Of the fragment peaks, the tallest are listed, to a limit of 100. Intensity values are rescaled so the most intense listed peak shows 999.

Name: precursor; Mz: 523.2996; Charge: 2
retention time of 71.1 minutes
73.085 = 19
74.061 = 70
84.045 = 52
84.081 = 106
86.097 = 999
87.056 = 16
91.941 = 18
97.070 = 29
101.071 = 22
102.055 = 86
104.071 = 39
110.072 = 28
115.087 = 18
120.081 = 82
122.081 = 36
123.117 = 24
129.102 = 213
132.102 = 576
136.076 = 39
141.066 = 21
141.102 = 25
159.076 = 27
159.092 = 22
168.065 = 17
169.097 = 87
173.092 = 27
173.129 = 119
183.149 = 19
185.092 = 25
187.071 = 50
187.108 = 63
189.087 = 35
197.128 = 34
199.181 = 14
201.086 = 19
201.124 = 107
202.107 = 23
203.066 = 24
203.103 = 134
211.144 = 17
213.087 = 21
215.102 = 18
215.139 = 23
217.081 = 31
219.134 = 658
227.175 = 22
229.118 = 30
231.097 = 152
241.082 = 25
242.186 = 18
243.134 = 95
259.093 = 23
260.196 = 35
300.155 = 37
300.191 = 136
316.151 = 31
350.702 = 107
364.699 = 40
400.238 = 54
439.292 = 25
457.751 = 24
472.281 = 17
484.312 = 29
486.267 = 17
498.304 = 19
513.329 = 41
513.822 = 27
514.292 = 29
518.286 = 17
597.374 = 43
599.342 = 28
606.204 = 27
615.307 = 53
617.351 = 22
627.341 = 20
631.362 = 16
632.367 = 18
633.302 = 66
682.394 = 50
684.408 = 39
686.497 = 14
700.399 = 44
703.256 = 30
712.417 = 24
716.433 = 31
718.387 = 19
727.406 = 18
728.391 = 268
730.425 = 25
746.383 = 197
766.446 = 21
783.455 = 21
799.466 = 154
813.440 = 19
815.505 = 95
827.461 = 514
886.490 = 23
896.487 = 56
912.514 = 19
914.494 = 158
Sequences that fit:
#1 TEVRELVSL (confidence 0.99)
PTMs: none
Molecular formula: C45H80N12O16
Precursor mass error: +3.0 ppm
Matched intensity: 66%
Backbone bonds with an ion: 7 of 8
Observed mass: 1044.585 Da
Order taken from the database: T1-E2
Peaks accounted for: y1 at 132.102, y2 at 219.134, y6 at 716.433, y7 at 815.505, b2 at 231.097, b4 at 486.267, b5 at 615.307, b6 at 728.391, b6 2+ at 364.699, b7 at 827.461, b8 at 914.494, b8 2+ at 457.751, y2-H2O at 201.124, y3-H2O at 300.191, b2-H2O at 213.087, b8-H2O at 896.487, a1 at 74.061, a2 at 203.103, a6 at 700.399, a7 at 799.466, precursor-H2O 2+ at 514.292, int VS-H2O at 169.097, int VS at 187.108, int EL-CO at 215.139, int EV at 229.118, int EL at 243.134, int VREL at 498.304, Imm-E-H2O at 84.045, Imm-L/I at 86.097, Imm-E at 102.055

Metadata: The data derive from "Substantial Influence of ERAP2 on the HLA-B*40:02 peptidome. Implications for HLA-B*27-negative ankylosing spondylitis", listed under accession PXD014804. The sample was obtained from Homo sapiens. Experimental condition: strain: HMy2.C1R transfected with HLA-B*40:02; material: B lymphoblastoid cells; extract: HLA class I-bound peptides (W6/32 immunoaffinity, acid elution). The experiment did not involve protease digestion of the sample. The mass spectrometer used was Q Exactive, with HCD as the fragmentation method.